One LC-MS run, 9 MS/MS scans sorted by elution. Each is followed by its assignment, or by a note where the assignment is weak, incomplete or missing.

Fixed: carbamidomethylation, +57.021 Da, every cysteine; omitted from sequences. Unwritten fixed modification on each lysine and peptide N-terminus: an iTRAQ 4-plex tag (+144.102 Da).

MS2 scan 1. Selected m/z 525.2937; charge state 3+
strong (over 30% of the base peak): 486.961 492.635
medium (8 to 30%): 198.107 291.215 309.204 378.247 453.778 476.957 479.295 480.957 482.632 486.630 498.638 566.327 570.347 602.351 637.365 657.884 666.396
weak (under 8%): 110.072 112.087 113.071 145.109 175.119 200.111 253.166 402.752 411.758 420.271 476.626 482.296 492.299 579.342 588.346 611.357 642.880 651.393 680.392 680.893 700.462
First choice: RLSS[Phospho]LRASTSK
Confidence: 60%
Other candidates: RLS[Phospho]SLRASTSK 40%
The peaks do not settle the modification site.
Measured neutral mass: 1572.859 Da
Peaks accounted for for the first candidate:
- 492.635: precursor-H3PO4 3+
- 378.247: y2
- 637.365: y5
- 453.778: y7 2+
- 570.347: b4-H3PO4
- 566.327: y4
- 291.215: y1
- 479.295: y3
- 112.087: imm R-NH3
- 145.109: tag ion
- 588.346: y10-H3PO4 2+
- 420.271: b6-H3PO4 2+

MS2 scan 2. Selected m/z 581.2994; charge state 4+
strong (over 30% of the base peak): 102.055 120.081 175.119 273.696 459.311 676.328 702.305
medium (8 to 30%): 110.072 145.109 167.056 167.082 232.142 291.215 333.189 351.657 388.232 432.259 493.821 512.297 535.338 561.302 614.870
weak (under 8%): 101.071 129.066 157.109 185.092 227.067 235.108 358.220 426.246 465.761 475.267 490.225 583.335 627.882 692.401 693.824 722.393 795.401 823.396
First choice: STVEDFEANTS[Phospho]PTKKR
Confidence: 95%
PTMs: phosphorylation on S11
Theoretical neutral mass: 2321.1630 Da
Measured neutral mass: 2321.168 Da
Order not fixed by the main ion series: E7-S11, P12-K15
Peaks accounted for:
- 120.081: imm F
- 676.328: b5
- 102.055: imm E
- 175.119: y1
- 459.311: y5 2+
- 145.109: tag ion
- 432.259: b3
- 561.302: b4
- 493.821: y6-H3PO4 2+
- 333.189: b2
- 232.142: b1
- 823.396: b6
- 157.109: y1-H2O
- 795.401: a6

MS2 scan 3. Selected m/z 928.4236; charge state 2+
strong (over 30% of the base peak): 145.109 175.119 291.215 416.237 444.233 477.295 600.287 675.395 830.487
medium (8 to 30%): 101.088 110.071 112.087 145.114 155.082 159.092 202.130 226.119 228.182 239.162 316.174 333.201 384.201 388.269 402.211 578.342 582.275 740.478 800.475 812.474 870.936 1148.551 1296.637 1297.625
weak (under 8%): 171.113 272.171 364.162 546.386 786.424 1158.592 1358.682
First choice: GGGQSS[Phospho]PQEEPTWK
Confidence: 80%
Other candidates: GGGQS[Phospho]SPQEEPTWK 20%
The peaks do not settle the modification site.
Measured neutral mass: 1854.833 Da
Peaks accounted for for the first candidate:
- 291.215: y1
- 444.233: b4
- 675.395: y4
- 477.295: y2
- 600.287: b6-H3PO4
- 416.237: a4
- 145.109: tag ion
- 316.174: b3
- 202.130: b1
- 578.342: y3
- 159.092: imm W
- 226.119: int PQ
- 1158.592: y8
- 786.424: y5-H2O

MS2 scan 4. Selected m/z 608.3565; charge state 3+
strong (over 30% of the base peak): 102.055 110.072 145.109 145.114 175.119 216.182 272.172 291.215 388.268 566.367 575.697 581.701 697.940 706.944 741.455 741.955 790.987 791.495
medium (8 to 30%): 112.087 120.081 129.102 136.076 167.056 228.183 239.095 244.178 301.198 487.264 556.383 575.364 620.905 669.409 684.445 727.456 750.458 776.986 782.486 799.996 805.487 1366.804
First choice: VSPGEILKRS[Phospho]PK
Confidence: 95%
PTMs: phosphorylation on S10
Theoretical neutral mass: 1822.0443 Da
Measured neutral mass: 1822.048 Da
Order not fixed by the main ion series: S2-S10
Peaks accounted for:
- 145.109: tag ion
- 388.268: y2
- 697.940: y10-H3PO4 2+
- 291.215: y1
- 575.697: precursor-H3PO4 3+
- 741.955: y11-H3PO4 2+ isotope
- 741.455: y11-H3PO4 2+
- 102.055: imm E
- 216.182: a1
- 244.178: b1
- 669.409: b10-H3PO4 2+
- 556.383: y7-H3PO4 2+
- 620.905: y8-H3PO4 2+
- 112.087: imm R-NH3
- 782.486: int PGEILK

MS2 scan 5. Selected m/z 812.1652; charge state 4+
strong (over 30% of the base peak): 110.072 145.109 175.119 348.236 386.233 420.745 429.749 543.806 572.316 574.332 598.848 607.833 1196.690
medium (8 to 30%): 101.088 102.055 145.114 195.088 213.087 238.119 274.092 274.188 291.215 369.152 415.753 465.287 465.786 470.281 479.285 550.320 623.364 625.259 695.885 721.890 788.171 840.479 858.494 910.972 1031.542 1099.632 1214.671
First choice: EKGPASVEGALDLSDGHPPSKS[Phospho]PEGK
Confidence: 85%
Other candidates: EKGPASVEGALDLSDGHPPS[Phospho]KSPEGK 15%
The peaks do not settle the modification site.
PTMs: phosphorylation on S22
Theoretical neutral mass: 3244.6464 Da
Measured neutral mass: 3244.632 Da
Order not fixed by the main ion series: E1-A5, L11-D12, L13-S22, P23-E24
Peaks accounted for for the first candidate:
- 572.316: b9 2+
- 598.848: y9-H3PO4 2+
- 429.749: b6 2+
- 110.072: imm H
- 1196.690: y9-H3PO4
- 420.745: b6-H2O 2+
- 543.806: b8 2+
- 574.332: y4
- 348.236: y2
- 386.233: b5 2+
- 145.109: tag ion
- 607.833: b10 2+
- 291.215: y1
- 479.285: b7 2+
- 550.320: y8-H3PO4 2+
- 840.479: b6-H2O
- 470.281: b7-H2O 2+
- 695.885: y11-H3PO4 2+
- 721.890: b12 2+
- 274.188: y1-NH3
- 102.055: imm E
- 1099.632: y8-H3PO4
- 858.494: b6
- 910.972: y15-H3PO4 2+
- 195.088: int GH
- 1214.671: b10
- 1031.542: y18-H3PO4 2+

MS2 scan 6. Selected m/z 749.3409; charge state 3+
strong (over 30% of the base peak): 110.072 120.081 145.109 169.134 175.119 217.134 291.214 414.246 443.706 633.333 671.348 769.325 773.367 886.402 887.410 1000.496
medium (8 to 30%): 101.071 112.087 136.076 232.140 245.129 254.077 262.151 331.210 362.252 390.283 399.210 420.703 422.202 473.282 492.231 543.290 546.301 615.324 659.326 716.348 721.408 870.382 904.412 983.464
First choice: SVTNSSS[Phospho]DPFLNGGPYHSR
Confidence: 75%
Other candidates: SVTNSS[Phospho]SDPFLNGGPYHSR 20%
The peaks do not settle the modification site.
Measured neutral mass: 2245.001 Da
Peaks accounted for for the first candidate:
- 887.410: y8
- 110.072: imm H
- 217.134: int PF-CO
- 120.081: imm F
- 175.119: y1
- 773.367: y7
- 633.333: b5
- 414.246: b3-H2O
- 1000.496: y9
- 145.109: tag ion
- 546.301: b4
- 870.382: y8-NH3
- 331.210: b2
- 245.129: int PF
- 716.348: y6
- 399.210: y3
- 136.076: imm Y
- 615.324: b5-H2O
- 904.412: b8-H3PO4
- 262.151: y2
- 659.326: y5
- 232.140: b1
- 112.087: imm R-NH3
- 983.464: y9-NH3

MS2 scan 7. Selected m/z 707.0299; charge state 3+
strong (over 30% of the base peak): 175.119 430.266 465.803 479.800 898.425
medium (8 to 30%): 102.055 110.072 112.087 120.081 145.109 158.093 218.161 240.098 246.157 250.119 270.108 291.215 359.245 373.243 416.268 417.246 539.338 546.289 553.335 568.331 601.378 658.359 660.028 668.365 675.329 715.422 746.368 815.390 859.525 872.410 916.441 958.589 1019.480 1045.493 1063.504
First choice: TLNKNVFTS[Phospho]AEELER
Confidence: 98%
PTMs: phosphorylation on S9
Theoretical neutral mass: 2118.0602 Da
Measured neutral mass: 2118.068 Da
Order not fixed by the main ion series: N3-K4, T8-S9, L13-E14
Peaks accounted for:
- 430.266: b5 2+
- 175.119: y1
- 479.800: b6 2+
- 145.109: tag ion
- 120.081: imm F
- 815.390: y7-H3PO4
- 553.335: b7 2+
- 246.157: b1
- 546.289: y4
- 417.246: y3
- 746.368: y6
- 872.410: y13-NH3 2+
- 112.087: imm R-NH3
- 373.243: b4 2+
- 859.525: b5
- 675.329: y5
- 916.441: y8-H3PO4
- 218.161: a1
- 158.093: y1-NH3
- 102.055: imm E
- 958.589: b6
- 1063.504: y9-H3PO4
- 359.245: b2

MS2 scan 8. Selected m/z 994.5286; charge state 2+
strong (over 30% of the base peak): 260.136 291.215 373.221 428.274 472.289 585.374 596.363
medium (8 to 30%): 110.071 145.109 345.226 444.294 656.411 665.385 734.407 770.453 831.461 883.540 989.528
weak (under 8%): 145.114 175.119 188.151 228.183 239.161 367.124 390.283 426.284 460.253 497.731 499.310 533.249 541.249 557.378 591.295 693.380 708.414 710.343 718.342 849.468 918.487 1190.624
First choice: DLVLANLASPSS[Phospho]PAHK
Confidence: 90%
PTMs: phosphorylation on S12
Theoretical neutral mass: 1987.0383 Da
Measured neutral mass: 1987.043 Da
Order not fixed by the main ion series: A8-S12
Peaks accounted for:
- 472.289: b3
- 373.221: b2
- 428.274: y2
- 585.374: b4
- 291.215: y1
- 596.363: y4
- 260.136: b1
- 770.453: b6
- 444.294: a3
- 665.385: y5-H3PO4
- 110.071: imm H
- 656.411: b5
- 345.226: a2
- 883.540: b7
- 145.109: tag ion
- 557.378: a4
- 849.468: y7-H3PO4
- 499.310: y3

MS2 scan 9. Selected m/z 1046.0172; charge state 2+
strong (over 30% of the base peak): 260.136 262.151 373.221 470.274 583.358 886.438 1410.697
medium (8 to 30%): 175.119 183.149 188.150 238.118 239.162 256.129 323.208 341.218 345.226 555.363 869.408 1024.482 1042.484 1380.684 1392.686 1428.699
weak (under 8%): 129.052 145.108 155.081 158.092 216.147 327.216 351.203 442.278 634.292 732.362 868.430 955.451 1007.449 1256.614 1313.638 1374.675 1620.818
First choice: DLPIPGTISS[Phospho]PGGGNLESR
Confidence: 90%
Other candidates: DLPIPGTIS[Phospho]SPGGGNLESR 5%
The peaks do not settle the modification site.
PTMs: phosphorylation on S10
Theoretical neutral mass: 2090.0167 Da
Measured neutral mass: 2090.020 Da
Order not fixed by the main ion series: P5-S10, P11-G12, G13-E17
Peaks accounted for for the first candidate:
- 886.438: y9
- 373.221: b2
- 470.274: b3
- 260.136: b1
- 583.358: b4
- 1410.697: y15-H3PO4
- 262.151: y2
- 175.119: y1
- 555.363: a4
- 256.129: int PGT
- 345.226: a2
- 1042.484: y11-H3PO4
- 869.408: y9-NH3
- 238.118: int PGT-H2O
- 155.081: int PG
- 158.092: y1-NH3
- 732.362: y7
- 442.278: a3
- 1313.638: y14-H3PO4
- 868.430: y9-H2O
- 145.108: tag ion
- 1256.614: y13-H3PO4
- 955.451: y10-H3PO4

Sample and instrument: The sample was taken from Mus musculus. The sample: material: primary astrocytes; extract: singly phosphorylated peptides; fraction: 2. The digesting enzyme was trypsin. Instrument of acquisition: Q Exactive.